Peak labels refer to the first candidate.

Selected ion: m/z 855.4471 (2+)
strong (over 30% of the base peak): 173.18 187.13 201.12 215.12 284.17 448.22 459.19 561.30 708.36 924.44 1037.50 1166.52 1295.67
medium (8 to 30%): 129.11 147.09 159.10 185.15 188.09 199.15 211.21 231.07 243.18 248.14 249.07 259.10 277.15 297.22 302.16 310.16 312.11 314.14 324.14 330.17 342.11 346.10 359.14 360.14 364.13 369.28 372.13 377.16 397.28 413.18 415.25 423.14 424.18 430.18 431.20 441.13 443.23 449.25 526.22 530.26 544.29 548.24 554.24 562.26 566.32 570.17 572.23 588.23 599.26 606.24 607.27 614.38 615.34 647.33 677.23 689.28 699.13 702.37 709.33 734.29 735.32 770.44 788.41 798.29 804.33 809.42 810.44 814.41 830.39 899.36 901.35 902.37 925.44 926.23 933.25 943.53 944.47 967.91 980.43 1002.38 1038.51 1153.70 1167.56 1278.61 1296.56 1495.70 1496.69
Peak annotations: 147.09 = y1; 248.14 = y2; 377.16 = y3; 448.22 = y4; 561.30 = y5; 708.36 = y6; 809.42 = y7; 924.44 = y8; 1037.50 = y9; 1166.52 = y10; 1295.67 = y11; 1495.70 = y13; 215.12 = b2; 302.16 = b3; 415.25 = b4; 544.29 = b5; 901.35 = b8; 1002.38 = b9; 129.11 = y1-H2O; 231.07 = y2-NH3; 359.14 = y3-H2O; 430.18 = y4-H2O; 431.20 = y4-NH3; 1278.61 = y11-NH3; 284.17 = b3-H2O; 397.28 = b4-H2O; 526.22 = b5-H2O; 187.13 = a2; 449.25 = y4 isotope; 562.26 = y5 isotope; 709.33 = y6 isotope; 810.44 = y7 isotope; 902.37 = b8 isotope; 925.44 = y8 isotope; 1038.51 = y9 isotope; 1167.56 = y10 isotope; 1296.56 = y11 isotope; 1496.69 = y13 isotope
Sequence: TLSLEEIDTFLAETK
Confidence: 99%
Also possible: nothing close
Modifications: none
Theoretical neutral mass: 1708.8771 Da
Share of listed intensity explained: 55%
Bonds covered: 13 of 14
From protein: PBS lyase HEAT-like repeat (Tery_0978, Q117G5)
Residues: 45-59

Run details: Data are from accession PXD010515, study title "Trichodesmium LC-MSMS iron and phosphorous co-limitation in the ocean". Derived from Trichodesmium erythraeum IMS101. Conditions of this sample: strain: IMS101. The peptides result from digestion with trypsin. Measured on Orbitrap Fusion. Fragment tolerance: 0.5 m/z.